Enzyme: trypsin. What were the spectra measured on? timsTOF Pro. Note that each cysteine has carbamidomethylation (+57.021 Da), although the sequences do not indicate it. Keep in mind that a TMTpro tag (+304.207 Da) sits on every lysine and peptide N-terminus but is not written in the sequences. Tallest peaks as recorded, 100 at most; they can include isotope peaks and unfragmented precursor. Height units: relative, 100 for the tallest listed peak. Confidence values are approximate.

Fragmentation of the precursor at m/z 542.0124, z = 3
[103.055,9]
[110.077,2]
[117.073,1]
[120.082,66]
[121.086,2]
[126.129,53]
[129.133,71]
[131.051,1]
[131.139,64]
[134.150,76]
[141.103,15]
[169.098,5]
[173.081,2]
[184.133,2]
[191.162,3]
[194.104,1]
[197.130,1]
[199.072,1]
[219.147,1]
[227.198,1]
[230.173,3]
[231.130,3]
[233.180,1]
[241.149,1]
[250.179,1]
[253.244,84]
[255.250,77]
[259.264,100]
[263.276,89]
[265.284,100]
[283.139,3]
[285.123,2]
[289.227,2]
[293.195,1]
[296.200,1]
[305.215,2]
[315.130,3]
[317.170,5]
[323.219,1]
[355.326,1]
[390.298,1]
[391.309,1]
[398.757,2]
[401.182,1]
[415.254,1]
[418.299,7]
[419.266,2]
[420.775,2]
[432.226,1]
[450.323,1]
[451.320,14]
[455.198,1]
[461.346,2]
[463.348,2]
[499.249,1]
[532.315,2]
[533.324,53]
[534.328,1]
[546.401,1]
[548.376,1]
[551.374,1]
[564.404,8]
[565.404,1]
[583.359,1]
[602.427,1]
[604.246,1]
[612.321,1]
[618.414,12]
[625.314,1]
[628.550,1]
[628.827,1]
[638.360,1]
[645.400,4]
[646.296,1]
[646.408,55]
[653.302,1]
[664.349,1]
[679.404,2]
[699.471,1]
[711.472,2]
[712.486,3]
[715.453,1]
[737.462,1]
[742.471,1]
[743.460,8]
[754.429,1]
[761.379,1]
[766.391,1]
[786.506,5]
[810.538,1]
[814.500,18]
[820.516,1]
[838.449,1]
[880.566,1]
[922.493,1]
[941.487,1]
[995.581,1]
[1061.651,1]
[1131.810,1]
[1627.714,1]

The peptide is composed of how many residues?
Peptide length = 9 residues.

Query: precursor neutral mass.
1623.015 Da = 3 × (m/z − 1.00728).

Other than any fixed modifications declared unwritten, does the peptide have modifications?
No, none to report.

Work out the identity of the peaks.
451.320 y1 +K; 564.404 y2 +L; 711.472 y3 +F; 810.538 y4 +V; 418.299 b1 +L; 533.324 b2 +D; 646.408 b3 +L; 743.460 b4 +P; 814.500 b5 +A; 618.414 a3; 786.506 a5; 120.082 immonium F; 305.215 whole tag; 126.129 tag reporter; 129.133 tag reporter; 131.139 tag reporter; 134.150 tag reporter; 121.086 immonium F isotope; 534.328 b2 isotope; 565.404 y2 isotope

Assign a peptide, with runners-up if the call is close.
1. LDLPAVFLK [very high]

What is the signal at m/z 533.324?
Peak m/z 533.324 -> b2: the first 2 residues (LD), charge 1+.

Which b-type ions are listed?
b1, b2, b3, b4 and b5.

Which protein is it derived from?
Farnesyl pyrophosphate synthase (Fdps, A0A9J7HAE3), residues 375 to 383 (not unique: other genes encoding it, 1).